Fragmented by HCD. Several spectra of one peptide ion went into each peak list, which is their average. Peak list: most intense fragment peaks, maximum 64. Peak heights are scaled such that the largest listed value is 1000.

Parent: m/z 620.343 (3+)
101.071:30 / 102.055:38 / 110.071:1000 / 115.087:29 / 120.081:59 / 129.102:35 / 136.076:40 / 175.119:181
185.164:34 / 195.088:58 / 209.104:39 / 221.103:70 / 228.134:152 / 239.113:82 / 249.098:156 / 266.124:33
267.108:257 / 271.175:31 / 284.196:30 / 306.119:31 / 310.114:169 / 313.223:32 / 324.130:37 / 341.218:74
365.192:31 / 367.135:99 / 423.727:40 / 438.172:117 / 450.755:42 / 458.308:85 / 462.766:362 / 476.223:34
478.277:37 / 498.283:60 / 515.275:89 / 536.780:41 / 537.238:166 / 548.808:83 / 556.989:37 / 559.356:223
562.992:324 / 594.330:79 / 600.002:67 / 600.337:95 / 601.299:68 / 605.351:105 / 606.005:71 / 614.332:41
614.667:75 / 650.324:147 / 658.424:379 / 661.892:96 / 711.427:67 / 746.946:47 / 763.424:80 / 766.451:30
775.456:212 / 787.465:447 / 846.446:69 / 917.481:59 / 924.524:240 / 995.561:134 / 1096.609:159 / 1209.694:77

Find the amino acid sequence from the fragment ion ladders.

The precursor sits at m/z 620.343 with charge 3+, so the neutral mass is 1858.007 Da.

The y ladder begins at 19.018 (water plus a proton) and is read from the C-terminus:
y1 175.119: +156.101 = R
y? 458.308: +283.189 = residues not identified by this step
y? 559.356: +101.048 = T
y? 658.424: +99.068 = V
y? 787.465: +129.041 = E
y? 924.524: +137.059 = H
y? 995.561: +71.037 = A
y? 1096.609: +101.048 = T
y? 1209.694: +113.085 = L/I
Final y -> MH+: 649.32 = residues not identified by this step

The b series goes from the N-terminus, and its starting value is a proton (1.007):
b? 310.114: +309.107 = residues not identified by this step
b? 367.135: +57.021 = G
b? 438.172: +71.037 = A
b? 537.238: +99.066 = V
b? 650.324: +113.086 = L/I

These singly charged ions give only part of the sequence: <gap 309.107>GAVLLTAHEVT<gap 283.189>R. Each L may be isoleucine.

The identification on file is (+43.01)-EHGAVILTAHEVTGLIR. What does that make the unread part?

(+43.01)-EH accounts for the 309.107 gap (calc. 309.107).
GLI accounts for the 283.189 gap (calc. 283.190).
Peptide mass: 1858.006 Da (calculated).

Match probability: 0.99
Fragment ions:
y1	175.119
y4	458.308
y5	559.356
y6	658.424
y7	787.465
y8	924.524
y8++	462.766
y9	995.561
y9++	498.283
y10	1096.609
y10++	548.808
y11	1209.694
y11++	605.351
y12++	661.892
y13++	711.427
y14++	746.946
y15++	775.456
y16+++	562.992
b2	310.114
b3	367.135
b4	438.172
b5	537.238
b6	650.324
b10++	536.780
b11++	601.299
y2-NH3	271.175
y15-H2O++	766.451
b8-H2O	846.446
b8-H2O++	423.727
b9-H2O	917.481
precursor-H2O+++	614.332
precursor-NH3+++	614.667
int. HG	195.088
int. AH	209.104
int. GAV	228.134
int. HE-CO	239.113
int. HE-H2O	249.098
int. HGA	266.124
int. HE	267.108
int. AVI	284.196
int. GAVI	341.218
int. HGAV	365.192
imm. E	102.055
imm. H	110.071